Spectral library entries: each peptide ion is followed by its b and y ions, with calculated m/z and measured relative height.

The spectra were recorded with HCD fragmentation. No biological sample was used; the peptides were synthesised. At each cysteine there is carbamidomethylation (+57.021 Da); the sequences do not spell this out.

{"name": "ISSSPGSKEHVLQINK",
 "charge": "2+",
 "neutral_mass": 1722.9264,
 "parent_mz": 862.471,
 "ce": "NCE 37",
 "data": [[147.113, 12, "y1"], [201.123, 58, "b2"], [261.156, 100, "y2"], [374.240, 36, "y3"], [490.780, 25, "y8^2"], [502.298, 22, "y4"], [615.382, 42, "y5"], [675.380, 35, "y12^2"], [675.854, 31, "b13^2"], [851.510, 27, "y7"], [1010.490, 24, "b10"], [1222.643, 22, "b12"], [1349.754, 36, "y12"]]}

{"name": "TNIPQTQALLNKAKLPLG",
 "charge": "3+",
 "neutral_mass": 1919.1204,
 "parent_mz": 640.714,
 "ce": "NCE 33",
 "data": [[189.123, 3, "y2"], [216.098, 100, "b2"], [286.176, 44, "y3"], [329.182, 8, "b3"], [399.260, 7, "y4"], [420.769, 1, "y8^2"], [527.355, 1, "y5"], [598.392, 3, "y6"], [633.401, 1, "y12^2"], [683.924, 5, "y13^2"], [726.487, 2, "y7"], [747.954, 3, "y14^2"], [796.480, 34, "y15^2"], [840.530, 4, "y8"], [853.022, 2, "y16^2"], [953.614, 3, "y9"], [1137.735, 2, "y11"], [1366.842, 3, "y13"]]}

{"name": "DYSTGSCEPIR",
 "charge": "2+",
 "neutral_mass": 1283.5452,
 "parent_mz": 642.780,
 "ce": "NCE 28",
 "data": [[175.119, 28, "y1"], [279.098, 50, "b2"], [366.130, 24, "b3"], [385.256, 32, "y3"], [503.735, 14, "y9^2"], [674.329, 28, "y5"], [761.361, 39, "y6"], [818.383, 89, "y7"], [919.430, 57, "y8"], [1006.462, 100, "y9"]]}

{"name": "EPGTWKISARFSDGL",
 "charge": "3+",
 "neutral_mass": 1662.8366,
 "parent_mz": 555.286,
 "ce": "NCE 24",
 "data": [[132.102, 100, "y1"], [189.123, 63, "y2"], [227.103, 3, "b2"], [304.150, 7, "y3"], [426.714, 4, "y8^2"], [483.256, 3, "y9^2"], [547.304, 26, "y10^2"], [640.343, 35, "y11^2"], [680.854, 4, "b12^2"], [690.867, 7, "y12^2"], [694.352, 9, "y6"], [719.378, 46, "y13^2"], [738.367, 4, "b13^2"], [765.389, 22, "y7"], [766.878, 16, "b14^2"], [767.904, 13, "y14^2"], [852.421, 54, "y8"], [899.462, 3, "b8"], [965.505, 7, "y9"]]}